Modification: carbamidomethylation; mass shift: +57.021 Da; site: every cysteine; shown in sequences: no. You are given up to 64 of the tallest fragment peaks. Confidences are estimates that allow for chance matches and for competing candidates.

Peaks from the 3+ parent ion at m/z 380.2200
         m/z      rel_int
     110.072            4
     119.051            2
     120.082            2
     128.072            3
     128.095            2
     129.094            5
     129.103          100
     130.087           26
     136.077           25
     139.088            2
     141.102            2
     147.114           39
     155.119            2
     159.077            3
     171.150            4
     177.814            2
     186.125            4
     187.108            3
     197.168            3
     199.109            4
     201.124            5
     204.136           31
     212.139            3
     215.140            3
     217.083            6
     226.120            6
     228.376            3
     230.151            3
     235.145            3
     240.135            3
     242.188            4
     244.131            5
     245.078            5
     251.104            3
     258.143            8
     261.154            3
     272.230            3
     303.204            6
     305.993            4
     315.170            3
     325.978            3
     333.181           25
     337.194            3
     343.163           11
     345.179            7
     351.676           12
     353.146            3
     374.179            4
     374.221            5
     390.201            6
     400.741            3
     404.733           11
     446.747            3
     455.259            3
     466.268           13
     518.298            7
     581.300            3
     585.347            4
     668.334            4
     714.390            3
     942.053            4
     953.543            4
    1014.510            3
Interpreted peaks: y1 = 147.11 | y2 = 204.14 | y3 = 303.20 | y4 = 466.27 | y5 = 581.30 | y6 = 668.33 | y8++ = 455.26 | b2 = 230.15 | b6++ = 337.19 | y1-H2O = 129.10 | y1-NH3 = 130.09 | y2-H2O = 186.13 | y2-NH3 = 187.11 | y8-NH3++ = 446.75 | b2-H2O = 212.14 | prec-H2O+++ = 374.22 | Y immonium = 136.08
Best candidate: TKKLSDYVGK [0.90]
Mods: none
Cleavages seen: 7 of 9
Taxon: Homo sapiens
Precursor neutral mass: 1137.638 Da
Residues the ladder does not order: T1-K2, K3-L4

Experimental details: The sample was taken from Homo sapiens. The digesting enzyme was trypsin. Fragmentation by HCD.